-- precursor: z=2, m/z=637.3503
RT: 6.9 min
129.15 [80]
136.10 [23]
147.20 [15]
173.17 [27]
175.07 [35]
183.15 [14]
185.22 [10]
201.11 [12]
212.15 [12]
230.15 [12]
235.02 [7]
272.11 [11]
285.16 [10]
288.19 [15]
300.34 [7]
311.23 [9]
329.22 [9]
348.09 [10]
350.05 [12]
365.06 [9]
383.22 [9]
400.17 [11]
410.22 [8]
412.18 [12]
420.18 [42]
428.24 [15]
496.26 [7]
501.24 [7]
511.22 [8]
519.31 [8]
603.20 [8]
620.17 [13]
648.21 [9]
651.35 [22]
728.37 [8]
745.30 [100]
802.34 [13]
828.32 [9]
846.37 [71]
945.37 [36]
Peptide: KTVVTPLDMNR [99%]
PTMs: none
Formula: C54H96N16O17S
Monoisotopic mass: 1272.6860 Da
Mass error: +0.0 ppm
Bonds covered: 7 of 10
Residues whose order the peaks leave open: K1-T2, L7-D8, M9-N10
Peak identities: 745.30 = y6, 846.37 = y7, 420.18 = y3, 945.37 = y8, 175.07 = y1, 428.24 = b4, 212.15 = b2-H2O, 230.15 = b2, 400.17 = a4, 272.11 = y2-NH3, 648.21 = y5, 329.22 = b3, 311.23 = b3-H2O, 828.32 = y7-H2O, 511.22 = b5-H2O, 728.37 = y6-NH3, 410.22 = b4-H2O, 501.24 = a5

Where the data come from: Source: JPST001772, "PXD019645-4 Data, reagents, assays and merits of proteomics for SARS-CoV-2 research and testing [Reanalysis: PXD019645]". The digesting enzyme was trypsin. Measured on Orbitrap Fusion Lumos. Fragment tolerance: 0.5 m/z.